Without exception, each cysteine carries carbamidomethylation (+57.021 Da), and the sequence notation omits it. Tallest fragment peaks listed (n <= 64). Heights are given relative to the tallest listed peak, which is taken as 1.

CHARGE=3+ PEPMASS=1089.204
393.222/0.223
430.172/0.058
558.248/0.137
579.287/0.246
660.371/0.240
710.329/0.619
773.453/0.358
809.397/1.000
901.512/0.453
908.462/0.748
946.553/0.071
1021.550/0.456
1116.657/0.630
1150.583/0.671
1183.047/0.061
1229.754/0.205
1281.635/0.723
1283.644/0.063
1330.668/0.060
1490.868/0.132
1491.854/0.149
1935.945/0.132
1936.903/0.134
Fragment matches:
393.222 y(3)
430.172 int(PTCA)
579.287 y(5)
660.371 b(6)
710.329 y(6)
773.453 b(7)
809.397 y(7)
901.512 b(8)
908.462 y(8)
1021.550 y(9)
1150.583 y(10)
1183.047 y(21)^2
1281.635 y(11)
1330.668 b(12)
1935.945 y(17)
Interpretation: GKDVFIIQPTCAPTNDNLMELVVMADAFR (prob. 90%)
Modifications: only the fixed ones; Chemical formula: C143H229N37O44S3; Intensity explained: 80%; Species: Pseudomonas putida; Precursor neutral mass: 3264.590 Da; Stretches of unproven order: G1-I6, P9-A12, P13-L18, A25-D26, A27-R29

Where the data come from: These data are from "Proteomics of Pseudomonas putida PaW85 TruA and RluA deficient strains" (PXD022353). Taxonomy: Pseudomonas putida KT2440. The sample: strain: PaW85 (KT2440 isogenic); material: whole cells; genotype: truA deletion; medium: M9 glucose + casamino acids; time: mid-log phase. Digest: trypsin. Which instrument? LTQ Orbitrap XL.